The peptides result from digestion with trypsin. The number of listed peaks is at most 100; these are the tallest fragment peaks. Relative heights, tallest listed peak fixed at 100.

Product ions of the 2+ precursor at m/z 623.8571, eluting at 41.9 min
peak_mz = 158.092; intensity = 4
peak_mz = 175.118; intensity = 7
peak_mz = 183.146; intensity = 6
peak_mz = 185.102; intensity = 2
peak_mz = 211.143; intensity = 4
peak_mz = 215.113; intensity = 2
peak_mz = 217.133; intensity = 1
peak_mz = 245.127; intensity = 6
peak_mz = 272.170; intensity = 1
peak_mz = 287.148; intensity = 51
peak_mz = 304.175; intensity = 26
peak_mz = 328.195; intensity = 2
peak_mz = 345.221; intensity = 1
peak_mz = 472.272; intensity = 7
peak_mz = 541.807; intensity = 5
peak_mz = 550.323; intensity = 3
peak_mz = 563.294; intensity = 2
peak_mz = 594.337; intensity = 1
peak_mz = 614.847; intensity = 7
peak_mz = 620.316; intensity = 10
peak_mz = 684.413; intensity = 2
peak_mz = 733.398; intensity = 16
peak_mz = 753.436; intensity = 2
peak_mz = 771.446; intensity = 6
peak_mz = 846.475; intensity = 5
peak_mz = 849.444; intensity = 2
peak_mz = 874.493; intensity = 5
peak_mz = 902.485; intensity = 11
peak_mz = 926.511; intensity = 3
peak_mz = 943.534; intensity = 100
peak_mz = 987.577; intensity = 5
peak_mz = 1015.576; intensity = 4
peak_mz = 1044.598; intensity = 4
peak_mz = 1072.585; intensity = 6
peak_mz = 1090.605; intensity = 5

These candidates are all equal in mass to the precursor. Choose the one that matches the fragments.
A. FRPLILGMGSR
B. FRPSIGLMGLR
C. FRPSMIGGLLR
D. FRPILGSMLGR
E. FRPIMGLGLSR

Candidate D. b and y ions with a match: 9 for A, 10 for B, 7 for C, 15 for D and 8 for E.

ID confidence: very strong, 99%
Identified fragments:
943.53 → y9
287.15 → b2-NH3
304.18 → b2
733.40 → y7
902.49 → b8
620.32 → y6
614.85 → p-H2O++
175.12 → y1
472.27 → y9++
183.15 → internal PI-CO
771.45 → b7
1072.59 → b10
541.81 → y10-NH3++
874.49 → a8
846.48 → y8
987.58 → a9
211.14 → internal PI
158.09 → y1-NH3
1015.58 → b9
1044.60 → a10
550.32 → y10++
926.51 → y9-NH3
215.11 → y2-NH3
563.29 → y5
328.20 → y3-NH3
684.41 → b6
753.44 → b7-H2O
345.22 → y3